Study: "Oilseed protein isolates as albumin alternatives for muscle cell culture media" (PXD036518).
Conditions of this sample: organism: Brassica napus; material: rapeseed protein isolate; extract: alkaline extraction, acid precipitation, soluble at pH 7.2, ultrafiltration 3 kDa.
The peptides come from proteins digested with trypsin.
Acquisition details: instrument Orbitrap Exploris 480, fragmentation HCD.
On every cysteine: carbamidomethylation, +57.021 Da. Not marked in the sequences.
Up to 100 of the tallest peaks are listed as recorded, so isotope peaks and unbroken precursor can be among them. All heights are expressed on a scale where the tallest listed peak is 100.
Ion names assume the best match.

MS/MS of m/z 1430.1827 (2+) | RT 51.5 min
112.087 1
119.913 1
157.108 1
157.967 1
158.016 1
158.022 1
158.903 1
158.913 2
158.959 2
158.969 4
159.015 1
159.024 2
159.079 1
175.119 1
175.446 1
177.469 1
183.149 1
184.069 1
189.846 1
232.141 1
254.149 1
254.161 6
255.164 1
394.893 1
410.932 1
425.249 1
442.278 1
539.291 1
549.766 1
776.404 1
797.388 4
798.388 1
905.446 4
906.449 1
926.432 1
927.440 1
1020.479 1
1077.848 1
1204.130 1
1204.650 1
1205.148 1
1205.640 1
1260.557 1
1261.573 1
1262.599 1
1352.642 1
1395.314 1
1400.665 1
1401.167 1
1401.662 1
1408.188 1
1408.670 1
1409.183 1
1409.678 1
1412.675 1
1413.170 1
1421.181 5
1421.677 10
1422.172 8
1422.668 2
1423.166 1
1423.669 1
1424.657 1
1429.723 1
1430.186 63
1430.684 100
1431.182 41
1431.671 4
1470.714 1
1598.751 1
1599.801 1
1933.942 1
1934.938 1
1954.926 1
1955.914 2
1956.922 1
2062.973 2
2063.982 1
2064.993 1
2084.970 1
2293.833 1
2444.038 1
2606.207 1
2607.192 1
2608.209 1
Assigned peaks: 175.119 (y(1)), 232.141 (y(2)), 442.278 (y(4)), 776.404 (y(7)), 905.446 (y(8)), 1020.479 (y(9)), 1599.801 (y(14)), 1933.942 (y(17)), 2062.973 (y(18)), 2606.207 (y(24)), 254.161 (b(2)), 797.388 (b(8)), 926.432 (b(9)), 1260.557 (b(12)), 1598.751 (b(15)), 1954.926 (b(18)), 157.108 (y(1)-H2O), 425.249 (y(4)-NH3), 539.291 (y(5)-NH3), 1421.181 (precursor-H2O^2), 1421.677 (precursor-NH3^2), 1430.186 (precursor^2), 112.087 (imm R-NH3), 255.164 (b(2)+i), 798.388 (b(8)+i), 906.449 (y(8)+i), 927.440 (b(9)+i), 1422.172 (precursor-NH3^2+i), 1422.668 (precursor-NH3^2+2i), 1423.166 (precursor-NH3^2+3i), 1430.684 (precursor^2+i), 1431.182 (precursor^2+2i), 1934.938 (y(17)+i), 1955.914 (b(18)+i), 1956.922 (b(18)+2i), 2063.982 (y(18)+i), 2064.993 (y(18)+2i), 2607.192 (y(24)+i), 2608.209 (y(24)+2i)
Top candidate: RPGAQATDEYGNPIQQLDEYGNPIGR, probability 0.90
Modifications: none
Monoisotopic mass: 2858.3583 Da
Cleavages seen: 11 of 25
Observed mass: 2858.351 Da
Peptide ends: one end was not made by the enzyme
Residues the ladder does not order: R1-P2, G3-D8, Y10-N12, P13-Q15, Q16-L17, Y20-N22, P23-I24